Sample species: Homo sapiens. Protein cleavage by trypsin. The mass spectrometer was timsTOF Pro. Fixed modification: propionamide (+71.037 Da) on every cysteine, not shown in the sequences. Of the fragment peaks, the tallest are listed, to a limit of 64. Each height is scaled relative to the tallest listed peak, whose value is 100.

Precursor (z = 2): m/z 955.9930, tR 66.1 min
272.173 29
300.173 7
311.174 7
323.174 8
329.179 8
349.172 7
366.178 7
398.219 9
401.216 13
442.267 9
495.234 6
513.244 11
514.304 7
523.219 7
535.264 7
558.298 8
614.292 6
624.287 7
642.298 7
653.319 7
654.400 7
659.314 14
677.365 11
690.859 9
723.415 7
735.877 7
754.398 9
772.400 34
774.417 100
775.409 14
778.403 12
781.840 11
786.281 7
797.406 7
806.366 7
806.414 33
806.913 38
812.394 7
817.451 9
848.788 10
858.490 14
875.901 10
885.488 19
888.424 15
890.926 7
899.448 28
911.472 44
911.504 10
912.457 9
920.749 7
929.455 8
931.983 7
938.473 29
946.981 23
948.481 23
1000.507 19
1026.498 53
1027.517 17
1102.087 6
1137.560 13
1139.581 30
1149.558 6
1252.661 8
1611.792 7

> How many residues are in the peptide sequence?
Length: 16 residues.

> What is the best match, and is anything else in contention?
1. IWGSSQLIDHPYLEPR (confidence 99%)

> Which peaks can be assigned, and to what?
272.173: y2; 300.173: b2; 366.178: internal IDH; 401.216: y3; 442.267: internal SQLI; 513.244: b5-18; 514.304: y4; 642.298: b6-17; 659.314: b6; 677.365: y5; 690.859: y11^2; 754.398: b7-18; 772.400: b7; 774.417: y6; 797.406: y14-18^2; 806.414: y14^2; 806.913: y14^2+i; 885.488: b8; 890.926: y15-17^2; 899.448: y15^2; 911.472: y7; 946.981: parent-18^2; 1000.507: b9; 1026.498: y8; 1137.560: b10; 1139.581: y9; 1252.661: y10; 1611.792: y14

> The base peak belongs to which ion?
The peak at m/z 774.417 comes from y6, that is, the last 6 residues (PYLEPR), charge 1+.

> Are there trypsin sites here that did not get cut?
There are none.

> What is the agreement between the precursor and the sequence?
The expected m/z is 955.9916, making the error +1.5 ppm.

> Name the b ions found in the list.
b2, b6, b7, b8, b9 and b10.